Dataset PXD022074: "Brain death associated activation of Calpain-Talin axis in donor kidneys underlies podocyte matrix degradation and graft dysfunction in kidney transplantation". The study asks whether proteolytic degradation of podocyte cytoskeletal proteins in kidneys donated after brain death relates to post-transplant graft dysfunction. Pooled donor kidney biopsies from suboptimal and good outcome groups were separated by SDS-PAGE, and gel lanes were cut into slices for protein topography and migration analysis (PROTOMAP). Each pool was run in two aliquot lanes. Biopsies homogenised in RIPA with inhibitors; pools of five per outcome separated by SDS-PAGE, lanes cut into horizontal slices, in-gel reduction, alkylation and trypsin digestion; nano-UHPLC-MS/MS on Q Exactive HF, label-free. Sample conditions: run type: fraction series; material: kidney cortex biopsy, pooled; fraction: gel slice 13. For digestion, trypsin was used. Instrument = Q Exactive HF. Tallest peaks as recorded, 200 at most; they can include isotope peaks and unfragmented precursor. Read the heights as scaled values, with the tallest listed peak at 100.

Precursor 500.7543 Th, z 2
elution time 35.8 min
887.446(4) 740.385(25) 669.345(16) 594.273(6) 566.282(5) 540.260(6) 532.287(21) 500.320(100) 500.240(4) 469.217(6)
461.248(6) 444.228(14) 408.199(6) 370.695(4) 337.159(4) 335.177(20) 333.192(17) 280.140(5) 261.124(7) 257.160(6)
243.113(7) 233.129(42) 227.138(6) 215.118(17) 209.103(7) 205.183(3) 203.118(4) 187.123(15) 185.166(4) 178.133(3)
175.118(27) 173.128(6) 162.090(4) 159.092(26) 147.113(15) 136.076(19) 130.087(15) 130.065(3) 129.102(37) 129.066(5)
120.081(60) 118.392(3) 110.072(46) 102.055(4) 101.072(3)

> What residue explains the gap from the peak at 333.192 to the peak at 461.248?
Difference 128.056, in line with glutamine (Q) (residue mass 128.059).

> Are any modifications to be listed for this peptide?
Yes. On the peptide: acetylation on the N-terminus.

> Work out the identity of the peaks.
120.081 is immonium F, 110.072 is immonium H, 233.129 is a2, 129.102 is y1-H2O, 159.092 is immonium W, 740.385 is y6, 532.287 is y4, 335.177 is y5^2, 333.192 is y2, 669.345 is y5, 147.113 is y1, 130.087 is y1-NH3, 444.228 is y7^2, 209.103 is int AH, 261.124 is b2, 243.113 is b2-H2O, 461.248 is y3, 408.199 is int AHAQ, 469.217 is b4, 540.260 is b5, 280.140 is int AHA, 370.695 is y6^2, 337.159 is int HAQ, 887.446 is y7, 101.072 is immonium Q

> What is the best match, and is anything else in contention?
[Acetyl]-AFAHAQWK, highly likely, 85%

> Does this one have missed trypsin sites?
No missed sites.